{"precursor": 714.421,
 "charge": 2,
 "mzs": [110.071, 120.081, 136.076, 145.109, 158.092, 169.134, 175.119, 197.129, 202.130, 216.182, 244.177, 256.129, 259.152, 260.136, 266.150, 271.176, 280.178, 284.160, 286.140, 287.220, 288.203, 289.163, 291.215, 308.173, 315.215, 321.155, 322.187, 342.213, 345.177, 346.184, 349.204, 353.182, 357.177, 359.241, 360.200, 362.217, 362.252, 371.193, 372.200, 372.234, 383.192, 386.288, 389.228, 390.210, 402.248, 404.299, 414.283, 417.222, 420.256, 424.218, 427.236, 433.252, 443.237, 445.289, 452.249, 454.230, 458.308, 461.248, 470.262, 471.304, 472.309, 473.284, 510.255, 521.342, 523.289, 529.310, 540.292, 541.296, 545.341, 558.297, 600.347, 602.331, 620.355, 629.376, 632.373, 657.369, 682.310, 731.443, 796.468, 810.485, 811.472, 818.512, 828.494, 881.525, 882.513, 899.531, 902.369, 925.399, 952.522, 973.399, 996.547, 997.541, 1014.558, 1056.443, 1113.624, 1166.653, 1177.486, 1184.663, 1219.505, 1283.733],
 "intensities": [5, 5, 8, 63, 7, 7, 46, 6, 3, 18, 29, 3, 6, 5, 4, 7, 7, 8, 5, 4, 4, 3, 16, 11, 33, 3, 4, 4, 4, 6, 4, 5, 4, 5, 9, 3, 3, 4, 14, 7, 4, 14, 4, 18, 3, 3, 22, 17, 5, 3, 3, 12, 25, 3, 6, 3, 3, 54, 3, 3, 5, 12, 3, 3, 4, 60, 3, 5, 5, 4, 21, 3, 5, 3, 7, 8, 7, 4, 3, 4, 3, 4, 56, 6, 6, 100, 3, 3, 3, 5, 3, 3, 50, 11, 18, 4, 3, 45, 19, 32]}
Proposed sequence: (+144.10)-VAVDAPVSSVALR (prob. 99%)
PTMs: an iTRAQ 4-plex tag on the N-terminus; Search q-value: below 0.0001; From protein: Regucalcin (Rgn, Q64374); Organism: Mus musculus
Peak assignments:
y9 899.53
tag ion 145.11
b4 529.31
y8 828.49
y10 1014.56
y1 175.12
y12 1184.66
b2 315.22
b1 244.18
b3 414.28
b5 600.35
a1 216.18
y11 1113.62
a3 386.29
y6-NH3 2+ 308.17
internal PVS 284.16
y6 632.37
internal PV-CO 169.13
y1-NH3 158.09
y2-NH3 271.18
internal PV 197.13
y9-H2O 881.53
y3 359.24
internal PVSSVA 541.30
y5 545.34
internal AVD 286.14
internal SSVA 345.18
y3-NH3 342.21
internal PVS-H2O 266.15
y2 288.20
a2 287.22
y7 731.44
internal VDAP 383.19
y12-H2O 1166.65
internal AVDA 357.18
internal PVSS 371.19
y8-H2O 810.49
internal PVSSV 470.26
y10-H2O 996.55
y8-NH3 811.47
b9-H2O 952.52
y4 458.31
b7 796.47

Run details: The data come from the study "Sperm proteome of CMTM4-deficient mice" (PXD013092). The sample analysed here came from Mus musculus. Conditions of this sample: material: sperm; itraq mix: Cmtm4 knockout and wild type. Proteins were cut into peptides with trypsin. Mass spectrometer used: Q Exactive.